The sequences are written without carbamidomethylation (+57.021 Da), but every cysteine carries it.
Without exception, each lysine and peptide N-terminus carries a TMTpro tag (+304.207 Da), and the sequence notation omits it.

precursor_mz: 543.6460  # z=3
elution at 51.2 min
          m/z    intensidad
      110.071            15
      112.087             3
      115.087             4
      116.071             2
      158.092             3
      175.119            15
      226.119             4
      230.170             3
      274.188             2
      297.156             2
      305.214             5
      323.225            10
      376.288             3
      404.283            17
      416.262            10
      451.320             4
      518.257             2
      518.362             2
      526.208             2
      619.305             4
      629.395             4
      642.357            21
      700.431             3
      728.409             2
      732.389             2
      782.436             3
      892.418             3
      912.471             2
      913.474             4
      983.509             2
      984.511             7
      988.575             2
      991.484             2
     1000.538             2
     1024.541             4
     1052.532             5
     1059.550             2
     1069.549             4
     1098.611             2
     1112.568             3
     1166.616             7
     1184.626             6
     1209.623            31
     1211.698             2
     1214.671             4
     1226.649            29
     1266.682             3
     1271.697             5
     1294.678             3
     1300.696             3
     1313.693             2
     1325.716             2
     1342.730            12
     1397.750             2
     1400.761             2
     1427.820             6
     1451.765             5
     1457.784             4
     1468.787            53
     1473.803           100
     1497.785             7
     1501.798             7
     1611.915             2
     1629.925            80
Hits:
  VPQAMRPEAGLR - 90%
Molecular formula: C64[13C]7H122N20[15N]2O19S
Mass error: +0.5 ppm
Bond coverage: 6 of 11
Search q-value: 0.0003
Protein match: von Willebrand factor A domain-containing protein 1 (Vwa1, Q642A6)
Interpreted peaks:
mz,ion
112.087,R-NH3 immonium
158.092,y1-NH3
175.119,y1
305.214,whole tag
376.288,a1
404.283,b1
416.262,y4
629.395,b3
642.357,y6
700.431,b4
912.471,y8-NH3
983.509,y9-NH3
1000.538,y9

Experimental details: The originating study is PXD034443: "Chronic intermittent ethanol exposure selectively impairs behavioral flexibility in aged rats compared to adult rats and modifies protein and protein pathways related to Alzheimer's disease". Derived from Rattus norvegicus. Experimental condition: material: hippocampus; time: young adult (8 weeks old at start); tmt mix: ethanol gavage and water gavage rats; fraction: 5. The digest was prepared with trypsin. Recorded on Q Exactive HF.